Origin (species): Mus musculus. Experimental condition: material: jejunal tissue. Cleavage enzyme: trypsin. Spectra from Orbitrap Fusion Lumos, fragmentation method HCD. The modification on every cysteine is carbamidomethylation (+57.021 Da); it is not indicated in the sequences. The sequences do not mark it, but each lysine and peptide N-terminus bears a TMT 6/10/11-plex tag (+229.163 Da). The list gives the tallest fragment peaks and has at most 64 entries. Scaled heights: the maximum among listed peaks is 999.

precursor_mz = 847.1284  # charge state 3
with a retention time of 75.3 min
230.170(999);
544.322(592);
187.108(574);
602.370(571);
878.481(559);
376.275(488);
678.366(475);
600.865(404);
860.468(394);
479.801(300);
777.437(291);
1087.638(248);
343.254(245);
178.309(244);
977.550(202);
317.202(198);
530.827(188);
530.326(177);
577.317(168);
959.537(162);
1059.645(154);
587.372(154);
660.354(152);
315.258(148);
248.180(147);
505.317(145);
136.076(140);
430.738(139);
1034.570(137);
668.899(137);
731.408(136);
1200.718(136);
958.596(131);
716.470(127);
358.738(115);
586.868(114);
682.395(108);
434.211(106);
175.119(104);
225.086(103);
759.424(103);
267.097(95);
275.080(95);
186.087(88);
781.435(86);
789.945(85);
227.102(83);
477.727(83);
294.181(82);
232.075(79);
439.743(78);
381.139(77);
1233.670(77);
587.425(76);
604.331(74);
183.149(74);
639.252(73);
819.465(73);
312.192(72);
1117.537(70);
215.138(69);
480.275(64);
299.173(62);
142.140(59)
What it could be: {"KEIEELYTNTEEPEK": 0.99}
Elemental formula: C104[13C]12H186N21[15N]3O38; Calculated monoisotopic mass: 2538.3673 Da; Precursor error: -1.6 ppm; Intensity explained: 42%; Backbone bonds with an ion: 11 of 14; Protein match: Sucrase-isomaltase, intestinal (Mgam, A0A571BF69); Residues: 2265-2279; Species: Mus musculus; Order taken from the database: I3-E4, T8-N9, T10-E11
Fragment assignments:
* 136.076 = imm Y
* 230.170 = intact tag
* 358.738 = b2^2
* 376.275 = y1
* 479.801 = b4^2
* 505.317 = y2
* 544.322 = b5^2
* 587.425 = b1
* 600.865 = b6^2
* 602.370 = y3
* 682.395 = b7^2
* 716.470 = b2
* 731.408 = y4
* 781.435 = b9-17^2
* 789.945 = b9^2
* 958.596 = b4
* 1059.645 = a5
* 1087.638 = b5
* 1200.718 = b6